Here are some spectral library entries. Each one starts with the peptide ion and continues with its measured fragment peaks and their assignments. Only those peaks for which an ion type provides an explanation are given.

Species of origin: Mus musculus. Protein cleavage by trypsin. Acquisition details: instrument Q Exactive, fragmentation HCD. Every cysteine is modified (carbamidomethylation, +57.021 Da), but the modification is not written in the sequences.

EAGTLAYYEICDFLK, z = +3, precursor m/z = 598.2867
[
{102.055, 7} "a1"
{120.081, 3} "imm F"
{129.102, 4} "y1-H2O"
{130.086, 6} "y1-NH3"
{133.043, 5} "imm C(cam)"
{136.076, 100} "imm Y"
{147.112, 6} "y1"
{276.066, 4} "internal CD"
{341.146, 5} "b4-H2O"
{398.209, 5} "y6 2+"
{454.227, 14} "b5-H2O"
{522.292, 4} "y4"
{525.266, 16} "b6-H2O"
{543.274, 5} "b6"
{682.321, 18} "y5"
{795.401, 17} "y6"
{924.435, 15} "y7"
{1087.498, 4} "y8"
]
Confidence: very strong, 99%

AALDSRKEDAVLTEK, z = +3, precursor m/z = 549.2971
[
{115.087, 100} "a2"
{129.102, 65} "y1-H2O"
{130.086, 11} "y1-NH3"
{143.081, 67} "b2"
{147.113, 44} "y1"
{377.203, 18} "y3"
{501.938, 18} "y13 3+"
{525.616, 18} "y14 3+"
{638.349, 62} "y11 2+"
{660.388, 13} "y6"
{687.351, 12} "y12-NH3 2+"
{695.864, 87} "y12 2+"
{752.404, 74} "y13 2+"
{752.903, 93} "y13 2+ M+1"
{787.932, 28} "y14 2+"
]
Confidence: very strong, 99%

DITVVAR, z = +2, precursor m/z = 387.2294
[
{175.119, 13} "y1"
{201.123, 100} "a2"
{229.117, 14} "b2"
{246.156, 3} "y2"
{312.155, 6} "b3-H2O"
{328.199, 3} "y3-NH3"
{345.224, 21} "y3"
{444.293, 15} "y4"
{545.341, 63} "y5"
]
Confidence: strong, 95%